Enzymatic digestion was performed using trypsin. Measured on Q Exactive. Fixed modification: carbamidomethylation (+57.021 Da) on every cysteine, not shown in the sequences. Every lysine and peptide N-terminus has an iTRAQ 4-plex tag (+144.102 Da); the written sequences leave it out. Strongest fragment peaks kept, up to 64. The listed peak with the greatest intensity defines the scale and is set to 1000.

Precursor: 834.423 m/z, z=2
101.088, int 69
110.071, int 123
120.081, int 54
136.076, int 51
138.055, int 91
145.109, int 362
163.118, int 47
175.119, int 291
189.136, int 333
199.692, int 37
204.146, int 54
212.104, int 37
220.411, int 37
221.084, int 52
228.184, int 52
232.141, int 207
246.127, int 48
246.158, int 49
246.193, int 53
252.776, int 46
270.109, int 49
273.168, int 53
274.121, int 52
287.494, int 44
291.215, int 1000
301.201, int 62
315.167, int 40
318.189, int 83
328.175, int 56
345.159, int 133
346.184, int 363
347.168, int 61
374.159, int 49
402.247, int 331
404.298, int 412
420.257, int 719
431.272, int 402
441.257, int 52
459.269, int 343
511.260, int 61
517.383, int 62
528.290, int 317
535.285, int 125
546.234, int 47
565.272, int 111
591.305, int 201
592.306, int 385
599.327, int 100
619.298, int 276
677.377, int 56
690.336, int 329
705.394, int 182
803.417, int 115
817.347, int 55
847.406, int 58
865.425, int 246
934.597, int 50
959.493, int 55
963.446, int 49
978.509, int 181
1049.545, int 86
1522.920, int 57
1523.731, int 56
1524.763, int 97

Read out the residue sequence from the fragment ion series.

For precursor m/z 834.423 and charge 2+: neutral mass 1666.831 Da.

y ladder, starting at 19.018 for water plus a proton, read from the C-terminus:
y1 291.215: +272.197 = K(+144.10)
y2 420.257: +129.042 = E
y3 535.285: +115.028 = D
y4 592.306: +57.021 = G
y5 705.394: +113.088 = L/I
y6 865.425: +160.031 = C(+57.02)
y7 978.509: +113.084 = L/I
y8 1049.545: +71.036 = A
Whole peptide (MH+) minus the last y ion: 618.29 = an unassigned stretch

Take a proton (1.007) as the start and read the b series from the N-terminus:
b1 232.141: +231.134 = S with the terminal +144.10
b2 346.184: +114.043 = N
b3 459.269: +113.085 = L/I
b4 619.298: +160.029 = C(+57.02)
b5 690.336: +71.038 = A
b6 803.417: +113.081 = L/I
b7 963.446: +160.029 = C(+57.02)

Calculated mass 1666.826 Da; matched peptide SNLCALCIGDEK. Caveat: nothing in these steps tells L from I.

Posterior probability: 99%
Fragment matches: 145.109 tag ion, 204.146 a1, 232.141 b1, 246.127 internal LC-CO, 274.121 internal LC, 291.215 y1, 318.189 a2, 328.175 b2-H2O, 345.159 internal LCA, 346.184 b2, 402.247 y2-H2O, 420.257 y2, 431.272 a3, 441.257 b3-H2O, 459.269 b3, 535.285 y3, 591.305 a4, 592.306 y4, 619.298 b4, 690.336 b5, 705.394 y5, 803.417 b6, 847.406 y6-H2O, 865.425 y6, 963.446 b7, 978.509 y7, 1049.545 y8